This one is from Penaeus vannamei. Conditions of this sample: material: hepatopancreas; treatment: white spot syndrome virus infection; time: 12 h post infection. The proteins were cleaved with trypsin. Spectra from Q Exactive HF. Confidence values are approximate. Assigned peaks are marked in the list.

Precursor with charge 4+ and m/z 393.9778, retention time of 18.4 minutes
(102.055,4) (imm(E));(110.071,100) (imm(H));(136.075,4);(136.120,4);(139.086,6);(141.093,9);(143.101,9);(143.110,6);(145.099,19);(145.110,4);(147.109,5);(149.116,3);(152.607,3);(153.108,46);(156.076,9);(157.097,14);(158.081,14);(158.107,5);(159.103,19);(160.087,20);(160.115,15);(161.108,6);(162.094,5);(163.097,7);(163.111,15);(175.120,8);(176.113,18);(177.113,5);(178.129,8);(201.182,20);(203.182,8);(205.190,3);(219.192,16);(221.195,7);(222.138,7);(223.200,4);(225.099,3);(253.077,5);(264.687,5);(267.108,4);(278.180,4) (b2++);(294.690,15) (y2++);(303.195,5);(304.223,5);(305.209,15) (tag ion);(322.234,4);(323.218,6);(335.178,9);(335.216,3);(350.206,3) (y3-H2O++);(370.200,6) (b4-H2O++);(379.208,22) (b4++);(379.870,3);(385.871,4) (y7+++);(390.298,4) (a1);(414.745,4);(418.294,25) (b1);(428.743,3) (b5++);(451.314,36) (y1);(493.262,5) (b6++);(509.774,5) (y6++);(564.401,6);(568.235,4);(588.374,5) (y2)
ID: [iTRAQ8plex]-LHSDVEHK[iTRAQ8plex] 0.99
Modified residues: an iTRAQ 8-plex tag on the N-terminus and an iTRAQ 8-plex tag on K8
Monoisotopic mass: 1571.8881 Da
Mass error: -3.8 ppm
Share of listed intensity explained: 38%
Bonds covered: 6 of 7
Protein match: Signal peptidase complex subunit 2 (C7M84_006251, A0A3R7PKZ7)
Position in protein: 183-190
Protein's organism: Penaeus vannamei
Neutral mass: 1571.882 Da
Order not shown by the fragments: S3-D4